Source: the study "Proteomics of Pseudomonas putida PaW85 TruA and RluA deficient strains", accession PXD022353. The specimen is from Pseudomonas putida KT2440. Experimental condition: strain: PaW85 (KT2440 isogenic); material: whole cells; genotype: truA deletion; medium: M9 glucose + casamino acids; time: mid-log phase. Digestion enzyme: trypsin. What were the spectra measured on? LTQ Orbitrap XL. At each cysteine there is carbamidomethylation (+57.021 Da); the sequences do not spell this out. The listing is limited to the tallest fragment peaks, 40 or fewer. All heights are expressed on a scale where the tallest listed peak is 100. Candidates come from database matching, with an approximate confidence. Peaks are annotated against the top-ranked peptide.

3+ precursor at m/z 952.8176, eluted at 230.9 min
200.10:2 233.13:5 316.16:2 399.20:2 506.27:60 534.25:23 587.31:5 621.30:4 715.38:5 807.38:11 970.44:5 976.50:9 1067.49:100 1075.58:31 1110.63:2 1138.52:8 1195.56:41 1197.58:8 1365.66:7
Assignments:
| m/z | ion |
|---|---|
| 506.27 | y4 |
| 621.30 | y5 |
| 807.38 | y6 |
| 970.44 | y7 |
| 1067.49 | y8 |
| 534.25 | y8++ |
| 1138.52 | y9 |
| 1195.56 | y10 |
| 1365.66 | y12 |
| 976.50 | b9 |
| 1075.58 | b10 |
| 316.16 | internal PAF |
| 587.31 | internal PAFTGL |
Call: VKDSNGVYLVPAFTGLGAPYWDPYAR (90%)
Molecular formula: C135H194N32O37; Monoisotopic mass: 2855.4283 Da; Mass error: +0.9 ppm; Matched intensity: 93%; Cleavages seen: 10 of 25; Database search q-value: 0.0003; Source protein: Glycerol kinase (glpK, Q88NX8); Residues: 334-359; Precursor neutral mass: 2855.431 Da; Residues the ladder does not order: V1-L9, P11-T14, G15-L16, P23-R26